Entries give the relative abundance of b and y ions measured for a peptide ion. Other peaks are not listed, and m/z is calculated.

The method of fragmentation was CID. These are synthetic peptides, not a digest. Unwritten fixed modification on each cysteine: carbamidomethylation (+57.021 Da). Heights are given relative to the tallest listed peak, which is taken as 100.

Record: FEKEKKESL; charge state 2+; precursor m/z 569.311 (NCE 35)
219.13 9 y2
277.12 14 b2
348.18 2 y3
367.21 3 y6^2
405.21 9 b3
431.26 100 y7^2
476.27 25 y4
495.78 25 y8^2
503.76 44 b8^2
534.26 32 b4
604.37 32 y5
662.35 12 b5
733.41 33 y6
790.45 12 b6
861.50 36 y7
919.49 13 b7
990.55 3 y8
1006.52 1 b8

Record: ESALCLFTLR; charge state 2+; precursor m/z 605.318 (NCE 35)
175.12 4 y1
217.08 1 b2
288.12 23 b3
288.20 23 y2
325.21 1 y5^2
389.25 77 y3
401.20 8 b4
405.22 7 y6^2
461.76 12 y7^2
497.28 9 y8^2
536.32 94 y4
540.80 1 y9^2
561.23 8 b5
649.40 71 y5
674.32 9 b6
809.43 100 y6
821.39 11 b7
922.43 20 b8
922.52 20 y7
993.55 10 y8
1035.52 3 b9
1080.59 1 y9

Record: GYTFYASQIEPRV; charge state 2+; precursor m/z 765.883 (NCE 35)
221.09 1 b2
274.19 2 y2
322.14 2 b3
371.22 100 y6^2
371.24 100 y3
450.25 1 y8^2
469.21 1 b4
500.28 53 y4
531.78 1 y9^2
605.32 3 y10^2
613.37 27 y5
632.27 5 b5
655.84 5 y11^2
703.31 12 b6
707.34 8 b12^2
737.37 1 y12^2
741.43 10 y6
790.34 4 b7
828.46 27 y7
899.49 21 y8
918.40 14 b8
1031.48 44 b9
1062.56 14 y9
1160.53 84 b10
1209.63 4 y10
1257.58 3 b11
1310.67 1 y11
1413.68 1 b12

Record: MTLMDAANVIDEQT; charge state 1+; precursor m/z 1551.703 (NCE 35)
477.22 1 b4
592.25 1 b5
605.28 1 y5
663.28 1 b6
704.35 2 y6
734.32 8 b7
818.39 9 y7
848.36 7 b8
889.43 8 y8
947.43 62 b9
960.46 4 y9
1060.52 49 b10
1075.49 5 y10
1175.54 24 b11
1206.53 8 y11
1304.59 53 b12
1319.61 19 y12
1420.66 1 y13
1432.64 100 b13

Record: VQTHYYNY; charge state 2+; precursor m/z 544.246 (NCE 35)
182.08 23 y1
228.13 6 b2
296.12 14 y2
315.16 1 b5^2
329.18 1 b3
380.16 1 y5^2
396.69 3 b6^2
430.68 4 y6^2
453.71 100 b7^2
459.19 6 y3
466.24 7 b4
494.71 15 y7^2
622.25 4 y4
629.30 7 b5
759.31 3 y5
792.37 30 b6
860.36 17 y6
906.41 55 b7
988.42 1 y7

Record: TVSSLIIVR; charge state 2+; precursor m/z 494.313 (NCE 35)
175.12 3 y1
201.12 27 b2
274.19 7 y2
288.16 2 b3
307.22 1 y5^2
375.19 1 b4
387.27 12 y3
394.26 2 y7^2
443.79 1 y8^2
488.27 2 b5
500.36 18 y4
601.36 5 b6
613.44 5 y5
700.47 6 y6
714.44 4 b7
787.50 100 y7
813.51 2 b8
886.57 1 y8

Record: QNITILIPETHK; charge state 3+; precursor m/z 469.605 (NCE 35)
142.59 1 y2^2
147.11 1 y1
193.11 1 y3^2
243.11 2 b2
284.17 1 y2
306.16 51 y5^2
356.19 2 b3
362.70 13 y6^2
385.22 3 y3
419.25 16 y7^2
475.79 9 y8^2
514.26 2 y4
526.31 32 y9^2
570.32 3 b5
611.31 100 y5
630.85 3 b11^2
639.87 2 y11^2
683.41 26 b6
724.40 6 y6
796.49 4 b7
837.48 3 y7
893.55 1 b8
950.57 1 y8
1051.61 1 y9
1260.69 1 b11